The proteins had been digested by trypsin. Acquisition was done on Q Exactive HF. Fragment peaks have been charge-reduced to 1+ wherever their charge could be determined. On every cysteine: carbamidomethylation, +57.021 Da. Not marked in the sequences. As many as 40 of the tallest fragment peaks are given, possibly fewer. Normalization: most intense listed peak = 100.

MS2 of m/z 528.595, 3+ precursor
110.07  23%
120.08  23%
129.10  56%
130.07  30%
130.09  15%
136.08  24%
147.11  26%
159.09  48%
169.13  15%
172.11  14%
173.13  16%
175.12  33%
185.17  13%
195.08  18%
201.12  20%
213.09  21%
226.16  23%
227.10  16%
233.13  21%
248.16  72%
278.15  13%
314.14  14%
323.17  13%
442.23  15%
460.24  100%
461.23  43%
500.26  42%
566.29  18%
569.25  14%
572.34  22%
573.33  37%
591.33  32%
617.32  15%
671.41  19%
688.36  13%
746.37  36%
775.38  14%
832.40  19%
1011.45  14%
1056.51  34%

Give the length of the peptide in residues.
The peptide has 14 residues.

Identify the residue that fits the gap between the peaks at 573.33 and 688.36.
The step is 115.03; aspartate (D) has residue mass 115.03 and matches it.

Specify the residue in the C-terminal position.
Lysine (K).

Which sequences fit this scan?
NPKPEWGSDIPDTK [almost certain, 99%]

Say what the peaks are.
129.10 y1-H2O
130.09 y1-NH3
147.11 y1
159.09 imm. W
195.08 b2-NH3
213.09 int. PD
226.16 int. PK
227.10 int. PE
248.16 y2
314.14 int. PDT
323.17 b3-NH3
442.23 y4-H2O
460.24 y4
566.29 b5
573.33 y5
688.36 y6
775.38 y7
832.40 y8
1011.45 b9

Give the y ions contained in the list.
y1, y2, y4, y5, y6, y7 and y8.

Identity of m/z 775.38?
What appears at m/z 775.38 is y7, namely the last 7 residues (SDIPDTK), charge 1+.

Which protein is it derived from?
asparagine synthase (glutamine-hydrolyzing) (SMACR_05583, A0A8S8ZE15), residues 517 to 530.